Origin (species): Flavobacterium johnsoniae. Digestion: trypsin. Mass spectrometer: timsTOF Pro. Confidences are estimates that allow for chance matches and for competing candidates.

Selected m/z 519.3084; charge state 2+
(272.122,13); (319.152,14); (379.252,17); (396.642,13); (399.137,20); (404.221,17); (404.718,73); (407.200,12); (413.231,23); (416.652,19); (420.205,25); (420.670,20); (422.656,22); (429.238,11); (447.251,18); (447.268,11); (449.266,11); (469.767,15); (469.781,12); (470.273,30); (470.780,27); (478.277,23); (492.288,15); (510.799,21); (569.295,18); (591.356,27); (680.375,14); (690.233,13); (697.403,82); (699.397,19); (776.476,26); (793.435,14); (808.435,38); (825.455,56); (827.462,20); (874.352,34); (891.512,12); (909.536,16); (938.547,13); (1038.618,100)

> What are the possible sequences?
1. VLQHLKGDK (confidence 99%)

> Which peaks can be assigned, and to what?
- y4, 447.251
- y6, 697.403
- y7, 825.455
- y7++, 413.231
- y8, 938.547
- y8++, 469.781
- b4, 478.277
- b5, 591.356
- b7, 776.476
- b8, 891.512
- y4-H2O, 429.238
- y6-NH3, 680.375
- y7-NH3, 808.435
- y7-H2O++, 404.221
- y7-NH3++, 404.718
- precursor-NH3++, 510.799

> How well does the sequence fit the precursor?
Since the calculated m/z is 519.3087, the error works out to -0.7 ppm.

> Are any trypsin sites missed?
Yes; the enzyme missed 1, after K6.